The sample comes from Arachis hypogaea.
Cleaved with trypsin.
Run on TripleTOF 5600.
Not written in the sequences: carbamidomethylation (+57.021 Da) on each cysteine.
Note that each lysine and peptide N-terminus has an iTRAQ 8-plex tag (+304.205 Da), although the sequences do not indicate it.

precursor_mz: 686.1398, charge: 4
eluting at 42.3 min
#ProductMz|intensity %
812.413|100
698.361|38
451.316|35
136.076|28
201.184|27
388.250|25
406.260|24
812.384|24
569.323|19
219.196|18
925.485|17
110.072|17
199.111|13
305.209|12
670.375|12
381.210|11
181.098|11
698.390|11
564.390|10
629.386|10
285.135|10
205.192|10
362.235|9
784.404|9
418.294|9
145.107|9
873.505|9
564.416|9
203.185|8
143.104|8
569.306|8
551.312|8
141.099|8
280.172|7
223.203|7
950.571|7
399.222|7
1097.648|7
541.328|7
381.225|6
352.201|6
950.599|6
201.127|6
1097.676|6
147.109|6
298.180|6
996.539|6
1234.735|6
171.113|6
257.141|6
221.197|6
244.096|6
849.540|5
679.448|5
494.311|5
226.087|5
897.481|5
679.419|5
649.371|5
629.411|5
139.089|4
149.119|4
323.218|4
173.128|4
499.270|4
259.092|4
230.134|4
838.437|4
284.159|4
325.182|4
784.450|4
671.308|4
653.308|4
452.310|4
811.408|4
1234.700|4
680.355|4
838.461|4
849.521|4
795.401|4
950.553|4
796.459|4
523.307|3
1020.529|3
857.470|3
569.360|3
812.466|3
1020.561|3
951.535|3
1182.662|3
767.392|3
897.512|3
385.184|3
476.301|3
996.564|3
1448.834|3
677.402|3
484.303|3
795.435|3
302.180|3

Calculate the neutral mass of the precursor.
Mass (neutral) 2740.530 Da, computed as (m/z − 1.00728) × 4.

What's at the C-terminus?
K = lysine.

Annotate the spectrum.
ion	m/z
y1	451.32
y3	679.42
y5	849.54
y6	950.57
y7	1097.65
y8	1234.70
y10	1448.83
y13^2	873.51
b1	406.26
b2	569.32
b3	698.36
b4	812.41
b5	925.49
b6	996.54
y4-NH3^2	388.25
b2-H2O	551.31
b3-H2O	680.36
a2	541.33
a3	670.38
int. GL	171.11
int. HF-CO	257.14
int. HF	285.14
int. PTVT	399.22
imm. H	110.07
imm. Y	136.08
whole tag	305.21

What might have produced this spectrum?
{"TYENLAPTVTLHFTGLDLK": "near certain, 99%"}

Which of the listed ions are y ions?
y1, y3, y5, y6, y7, y8, y10 and y13.